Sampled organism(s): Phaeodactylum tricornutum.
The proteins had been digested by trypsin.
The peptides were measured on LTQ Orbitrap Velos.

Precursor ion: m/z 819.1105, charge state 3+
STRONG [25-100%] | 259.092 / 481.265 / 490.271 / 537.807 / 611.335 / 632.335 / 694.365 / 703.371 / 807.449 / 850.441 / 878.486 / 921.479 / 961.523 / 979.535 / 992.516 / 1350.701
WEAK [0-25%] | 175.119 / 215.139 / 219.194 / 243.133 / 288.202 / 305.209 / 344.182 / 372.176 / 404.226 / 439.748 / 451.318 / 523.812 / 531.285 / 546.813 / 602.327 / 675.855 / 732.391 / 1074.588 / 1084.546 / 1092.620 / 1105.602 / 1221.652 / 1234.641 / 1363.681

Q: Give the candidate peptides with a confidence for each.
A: [+304.2054]-SASSGLATLEEIAAFATNELR, probability 99%

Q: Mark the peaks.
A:
- 175.119: y(1)
- 215.139: int(TL)
- 243.133: int(LE)
- 259.092: int(EE)
- 288.202: y(2)
- 344.182: int(TLE)
- 372.176: int(LEE)
- 531.285: y(4)
- 632.335: y(5)
- 694.365: b(5)
- 703.371: y(6)
- 807.449: b(6)
- 850.441: y(7)
- 878.486: b(7)
- 921.479: y(8)
- 961.523: b(8)-H2O
- 979.535: b(8)
- 992.516: y(9)
- 1092.620: b(9)
- 1105.602: y(10)
- 1221.652: b(10)
- 1234.641: y(11)
- 1350.701: b(11)
- 1363.681: y(12)